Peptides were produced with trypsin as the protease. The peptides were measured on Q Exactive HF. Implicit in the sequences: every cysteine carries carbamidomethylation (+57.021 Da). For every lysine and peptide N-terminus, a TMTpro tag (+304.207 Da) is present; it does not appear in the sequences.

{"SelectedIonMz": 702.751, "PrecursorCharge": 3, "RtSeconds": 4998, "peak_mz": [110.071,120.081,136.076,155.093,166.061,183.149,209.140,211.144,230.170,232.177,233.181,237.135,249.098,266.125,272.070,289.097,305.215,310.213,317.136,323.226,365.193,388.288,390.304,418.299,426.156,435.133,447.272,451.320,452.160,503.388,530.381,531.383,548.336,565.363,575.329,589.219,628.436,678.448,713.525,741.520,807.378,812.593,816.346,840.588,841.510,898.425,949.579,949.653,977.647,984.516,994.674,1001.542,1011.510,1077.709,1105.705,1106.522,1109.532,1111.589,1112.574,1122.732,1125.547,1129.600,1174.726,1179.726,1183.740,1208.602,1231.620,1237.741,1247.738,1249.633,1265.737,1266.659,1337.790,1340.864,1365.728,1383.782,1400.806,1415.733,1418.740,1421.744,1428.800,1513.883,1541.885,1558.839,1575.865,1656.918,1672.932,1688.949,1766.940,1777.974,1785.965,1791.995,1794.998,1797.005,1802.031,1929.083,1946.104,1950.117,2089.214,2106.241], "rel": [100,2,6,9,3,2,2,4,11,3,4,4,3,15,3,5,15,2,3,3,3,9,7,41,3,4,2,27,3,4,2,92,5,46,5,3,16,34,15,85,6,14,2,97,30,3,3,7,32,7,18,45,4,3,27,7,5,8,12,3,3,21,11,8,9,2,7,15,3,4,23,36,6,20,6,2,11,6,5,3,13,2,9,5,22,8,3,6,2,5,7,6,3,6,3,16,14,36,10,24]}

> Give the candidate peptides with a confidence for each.
LLPLVHQCYLNK
Estimated confidence: confident

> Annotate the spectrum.
110.071 (immonium H) | 136.076 (immonium Y) | 183.149 (LP-CO internal) | 209.140 (VH-CO internal) | 211.144 (LP internal) | 237.135 (VH internal) | 266.125 (HQ internal) | 289.097 (QC internal) | 305.215 (tag ion) | 310.213 (PLV internal) | 365.193 (VHQ internal) | 390.304 (a1) | 418.299 (b1) | 426.156 (HQC internal) | 447.272 (PLVH internal) | 451.320 (y1) | 452.160 (QCY internal) | 503.388 (a2) | 531.383 (b2) | 548.336 (y2-NH3) | 565.363 (y2) | 575.329 (PLVHQ internal) | 589.219 (HQCY internal) | 628.436 (b3) | 678.448 (y3) | 713.525 (a4) | 741.520 (b4) | 812.593 (a5) | 840.588 (b5) | 841.510 (y4) | 949.653 (a6) | 977.647 (b6) | 984.516 (y5-NH3) | 1001.542 (y5) | 1077.709 (a7) | 1105.705 (b7) | 1112.574 (y6-NH3) | 1129.600 (y6) | 1237.741 (a8) | 1249.633 (y7-NH3) | 1265.737 (b8) | 1266.659 (y7) | 1365.728 (y8) | 1400.806 (a9) | 1428.800 (b9) | 1513.883 (a10) | 1541.885 (b10) | 1558.839 (y10-NH3) | 1575.865 (y10) | 1688.949 (y11) | 2106.241 (precursor)

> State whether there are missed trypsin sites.
The peptide contains none.

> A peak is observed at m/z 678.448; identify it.
The annotation at m/z 678.448 is y3, which stands for the last 3 residues (LNK), charge 1+.